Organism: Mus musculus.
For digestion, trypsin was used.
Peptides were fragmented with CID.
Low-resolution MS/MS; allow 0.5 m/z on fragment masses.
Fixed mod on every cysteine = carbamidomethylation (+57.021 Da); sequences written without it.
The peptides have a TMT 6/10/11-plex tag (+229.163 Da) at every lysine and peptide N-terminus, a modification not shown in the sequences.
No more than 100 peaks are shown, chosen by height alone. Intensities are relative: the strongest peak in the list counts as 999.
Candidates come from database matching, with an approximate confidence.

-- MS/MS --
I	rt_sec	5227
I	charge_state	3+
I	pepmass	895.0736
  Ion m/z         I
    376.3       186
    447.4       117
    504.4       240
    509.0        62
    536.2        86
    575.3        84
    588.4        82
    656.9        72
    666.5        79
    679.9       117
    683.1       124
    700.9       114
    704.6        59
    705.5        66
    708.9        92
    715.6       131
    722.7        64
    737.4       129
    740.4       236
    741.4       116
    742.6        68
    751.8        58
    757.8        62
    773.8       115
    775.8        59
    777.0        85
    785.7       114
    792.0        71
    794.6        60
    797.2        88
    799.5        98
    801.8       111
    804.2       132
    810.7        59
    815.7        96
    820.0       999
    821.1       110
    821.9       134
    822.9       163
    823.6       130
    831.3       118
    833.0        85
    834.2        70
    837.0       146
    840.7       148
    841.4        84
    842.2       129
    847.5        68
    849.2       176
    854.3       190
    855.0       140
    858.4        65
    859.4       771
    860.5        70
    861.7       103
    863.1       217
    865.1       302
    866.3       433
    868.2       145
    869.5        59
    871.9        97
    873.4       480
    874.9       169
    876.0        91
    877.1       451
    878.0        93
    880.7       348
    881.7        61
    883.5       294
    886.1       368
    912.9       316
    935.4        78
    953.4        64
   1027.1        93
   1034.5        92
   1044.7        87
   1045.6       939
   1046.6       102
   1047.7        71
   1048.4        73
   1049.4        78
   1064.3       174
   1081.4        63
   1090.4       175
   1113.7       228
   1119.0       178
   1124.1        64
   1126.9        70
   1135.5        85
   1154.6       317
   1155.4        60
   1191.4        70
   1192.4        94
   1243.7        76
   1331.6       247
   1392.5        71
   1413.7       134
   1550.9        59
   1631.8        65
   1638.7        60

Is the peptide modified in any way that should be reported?
Modified: yes (oxidation on M10).

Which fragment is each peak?
376.3 is y1+ | 447.4 is y2+ | 504.4 is y3+ | 575.3 is y4+ | 704.6 is y5+ | 1192.4 is y9+ | 1638.7 is y13+ | 820.0 is y13++ | 912.9 is y14++ | 1113.7 is y18++ | 859.4 is b6+ | 1045.6 is b7+ | 804.2 is b12++ | 861.7 is b13++ | 1090.4 is b17++ | 1119.0 is b18++ | 1154.6 is b19++ | 679.9 is b10-H2O++ | 737.4 is b11-H2O++ | 860.5 is b6+ isotope | 1046.6 is b7+ isotope

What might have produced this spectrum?
1) VEDQSAWPSM(ox)DDDEEEAGAK (99%)

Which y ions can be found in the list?
y1, y2, y3, y4, y5, y9, y13, y14 and y18.